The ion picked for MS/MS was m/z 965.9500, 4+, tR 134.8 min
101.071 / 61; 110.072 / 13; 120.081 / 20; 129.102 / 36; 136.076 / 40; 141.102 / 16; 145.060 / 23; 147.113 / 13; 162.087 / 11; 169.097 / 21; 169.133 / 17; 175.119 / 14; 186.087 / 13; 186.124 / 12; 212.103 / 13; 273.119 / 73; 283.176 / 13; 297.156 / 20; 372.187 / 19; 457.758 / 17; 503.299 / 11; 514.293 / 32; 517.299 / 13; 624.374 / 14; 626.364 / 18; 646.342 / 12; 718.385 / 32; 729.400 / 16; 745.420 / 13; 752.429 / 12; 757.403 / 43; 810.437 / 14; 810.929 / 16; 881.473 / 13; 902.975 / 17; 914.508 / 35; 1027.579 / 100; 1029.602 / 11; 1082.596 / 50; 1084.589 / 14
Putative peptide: SGQVYSFGC[Carbamidomethyl]NDEGALGRDTSVEGSEMVPGKVELQEK selected as M+1 (confidence 0.55)
Fragment assignments: 147.113 [y1] | 517.299 [y4] | 646.342 [y5] | 1027.579 [y9] | 514.293 [y9^2] | 145.060 [b2] | 273.119 [b3] | 372.187 [b4] | 129.102 [y1-H2O] | 283.176 [internal PGK] | 624.374 [internal PGKVEL] | 101.071 [Imm-Q] | 120.081 [Imm-F] | 136.076 [Imm-Y]

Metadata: The sample was prepared from Homo sapiens. Conditions of this sample: material: fibroblast cells; treatment: interleukin 1-beta; extract: nuclear protein fraction; method: data-dependent LC-MS/MS, Q Exactive, label-free. Cleaved with trypsin. Fragmentation method: HCD.